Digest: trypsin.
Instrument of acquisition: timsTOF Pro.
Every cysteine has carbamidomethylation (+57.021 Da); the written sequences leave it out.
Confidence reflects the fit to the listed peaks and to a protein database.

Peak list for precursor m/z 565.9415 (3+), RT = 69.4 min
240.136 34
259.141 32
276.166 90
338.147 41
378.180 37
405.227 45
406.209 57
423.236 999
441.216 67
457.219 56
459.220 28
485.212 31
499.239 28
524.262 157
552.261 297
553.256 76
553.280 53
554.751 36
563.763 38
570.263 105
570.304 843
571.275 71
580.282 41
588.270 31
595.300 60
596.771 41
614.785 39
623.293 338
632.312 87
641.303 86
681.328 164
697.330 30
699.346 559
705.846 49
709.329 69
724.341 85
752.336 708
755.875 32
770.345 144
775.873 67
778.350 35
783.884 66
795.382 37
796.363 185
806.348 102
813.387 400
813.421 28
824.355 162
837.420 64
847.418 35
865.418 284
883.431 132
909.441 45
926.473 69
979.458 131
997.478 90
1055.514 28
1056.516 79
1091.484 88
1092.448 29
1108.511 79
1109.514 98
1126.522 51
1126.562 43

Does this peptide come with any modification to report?
No, none to report.

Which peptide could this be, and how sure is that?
{"EGVFHAELNEFFTR": "99%"}

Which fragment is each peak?
y(2)+ at 276.166 | y(3)+ at 423.236 | y(4)+ at 570.304 | y(5)+ at 699.346 | y(6)+ at 813.387 | y(7)+ at 926.473 | y(8)+ at 1055.514 | y(9)+ at 1126.562 | y(10)++ at 632.312 | y(11)++ at 705.846 | y(13)++ at 783.884 | b(5)+ at 570.263 | b(6)+ at 641.303 | b(7)+ at 770.345 | b(8)+ at 883.431 | b(9)+ at 997.478 | b(9)++ at 499.239 | b(10)+ at 1126.522 | b(10)++ at 563.763 | y(2)-NH3+ at 259.141 | y(3)-H2O+ at 405.227 | y(3)-NH3+ at 406.209 | y(4)-NH3+ at 553.280 | y(5)-H2O+ at 681.328 | y(6)-H2O+ at 795.382 | y(6)-NH3+ at 796.363 | y(7)-NH3+ at 909.441 | y(9)-NH3+ at 1109.514 | y(11)-NH3++ at 697.330 | b(5)-H2O+ at 552.261 | b(6)-H2O+ at 623.293 | b(7)-H2O+ at 752.336 | b(8)-H2O+ at 865.418 | b(9)-H2O+ at 979.458 | b(10)-H2O+ at 1108.511 | b(10)-H2O++ at 554.751 | int. HAE at 338.147 | int. FHAE at 485.212

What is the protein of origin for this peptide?
40S ribosomal protein S3 (B3G4T1), residues 16 to 29 (shared; other genes: 9).